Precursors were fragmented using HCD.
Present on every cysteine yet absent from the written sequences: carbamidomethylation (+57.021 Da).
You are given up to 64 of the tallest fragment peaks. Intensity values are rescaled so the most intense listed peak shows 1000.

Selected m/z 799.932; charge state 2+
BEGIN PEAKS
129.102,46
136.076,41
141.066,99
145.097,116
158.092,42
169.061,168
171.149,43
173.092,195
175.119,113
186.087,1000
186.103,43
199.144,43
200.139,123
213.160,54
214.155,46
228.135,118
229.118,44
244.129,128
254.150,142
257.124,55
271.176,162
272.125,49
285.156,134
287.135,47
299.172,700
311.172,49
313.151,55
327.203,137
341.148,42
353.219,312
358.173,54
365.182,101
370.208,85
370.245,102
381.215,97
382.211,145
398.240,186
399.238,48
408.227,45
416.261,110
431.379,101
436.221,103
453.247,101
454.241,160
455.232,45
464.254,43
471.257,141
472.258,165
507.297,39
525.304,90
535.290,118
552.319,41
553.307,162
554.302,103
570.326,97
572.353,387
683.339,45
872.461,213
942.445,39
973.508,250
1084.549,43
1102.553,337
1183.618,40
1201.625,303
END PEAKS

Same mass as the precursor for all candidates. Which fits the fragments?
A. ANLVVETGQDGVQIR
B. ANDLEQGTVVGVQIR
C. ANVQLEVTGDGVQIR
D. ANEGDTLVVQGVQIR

Best fit: A
Matched fragment ions of the b and y series: 11 for A, 5 for B, 6 for C and 5 for D.

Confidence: 90%
Peak labels: 186.087 is b2, 299.172 is b3, 572.353 is y5, 1102.553 is y10, 1201.625 is y11, 973.508 is y9, 872.461 is y8, 398.240 is b4, 169.061 is b2-NH3, 271.176 is a3, 327.203 is internal-NLV, 285.156 is internal-GVQ, 200.139 is internal-NL-CO, 228.135 is internal-NL, 175.119 is y1, 416.261 is y3, 370.245 is a4, 381.215 is b4-NH3, 213.160 is internal-LV, 272.125 is internal-DGV, 399.238 is y3-NH3, 287.135 is internal-TGQ, 408.227 is y7^2, 229.118 is internal-VE, 171.149 is internal-VV-CO, 199.144 is internal-VV, 1084.549 is y10-H2O, 158.092 is a2